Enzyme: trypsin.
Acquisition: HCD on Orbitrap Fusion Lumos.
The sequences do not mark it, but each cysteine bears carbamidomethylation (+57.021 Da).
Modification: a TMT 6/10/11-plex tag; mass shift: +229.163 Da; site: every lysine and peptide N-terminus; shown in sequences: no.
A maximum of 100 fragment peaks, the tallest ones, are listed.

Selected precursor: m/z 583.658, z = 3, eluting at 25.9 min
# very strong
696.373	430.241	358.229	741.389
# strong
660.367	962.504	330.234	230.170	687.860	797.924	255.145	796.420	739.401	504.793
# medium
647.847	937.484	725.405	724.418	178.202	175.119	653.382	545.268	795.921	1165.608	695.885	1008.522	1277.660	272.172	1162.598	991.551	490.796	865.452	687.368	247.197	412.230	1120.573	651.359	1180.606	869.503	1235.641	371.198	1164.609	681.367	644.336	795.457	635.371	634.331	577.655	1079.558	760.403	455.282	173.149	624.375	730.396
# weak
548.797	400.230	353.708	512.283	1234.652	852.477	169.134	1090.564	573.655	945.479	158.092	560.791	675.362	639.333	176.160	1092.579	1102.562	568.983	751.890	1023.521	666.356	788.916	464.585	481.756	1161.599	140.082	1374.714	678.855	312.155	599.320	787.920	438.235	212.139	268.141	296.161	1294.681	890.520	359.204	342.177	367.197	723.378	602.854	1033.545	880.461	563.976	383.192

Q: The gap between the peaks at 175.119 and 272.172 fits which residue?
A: The observed gap, 97.053, agrees with the residue mass of proline (P), 97.053.

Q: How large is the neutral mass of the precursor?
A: It is 1747.952 Da, since (m/z − 1.00728) × 3 gives that value.

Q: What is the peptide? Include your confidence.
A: QPPTAAGRPVDASPR
P(correct): 0.99

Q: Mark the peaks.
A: 158.092 (y1-NH3) | 175.119 (y1) | 230.170 (cleaved tag) | 255.145 (y2-NH3) | 272.172 (y2) | 296.161 (internal PPT) | 312.155 (internal PVD) | 330.234 (a1) | 342.177 (y3-NH3) | 358.229 (b1) | 359.204 (y3) | 367.197 (internal PPTA) | 371.198 (y7 2+) | 383.192 (internal PVDA) | 412.230 (y4-H2O) | 430.241 (y4) | 438.235 (internal PPTAA) | 455.282 (b2) | 464.585 (y14 3+) | 504.793 (b8 2+) | 545.268 (y5) | 548.797 (y11 2+) | 577.655 (prec-H2O 3+) | 599.320 (y12 2+) | 602.854 (b10 2+) | 635.371 (b4-H2O) | 639.333 (y13-NH3 2+) | 644.336 (y6) | 647.847 (y13 2+) | 651.359 (b11-H2O 2+) | 653.382 (b4) | 660.367 (b11 2+) | 687.368 (b12-NH3 2+) | 687.860 (y14-NH3 2+) | 695.885 (b12 2+) | 696.373 (y14 2+) | 723.378 (y7-H2O) | 724.418 (b5) | 730.396 (b13-H2O 2+) | 739.401 (b13 2+) | 741.389 (y7) | 795.457 (b6) | 852.477 (b7) | 880.461 (y8-NH3) | 937.484 (y9-NH3) | 991.551 (b8-NH3) | 1008.522 (y10-NH3) | 1079.558 (y11-NH3) | 1180.606 (y12-NH3) | 1277.660 (y13-NH3) | 1294.681 (y13) | 1374.714 (y14-NH3)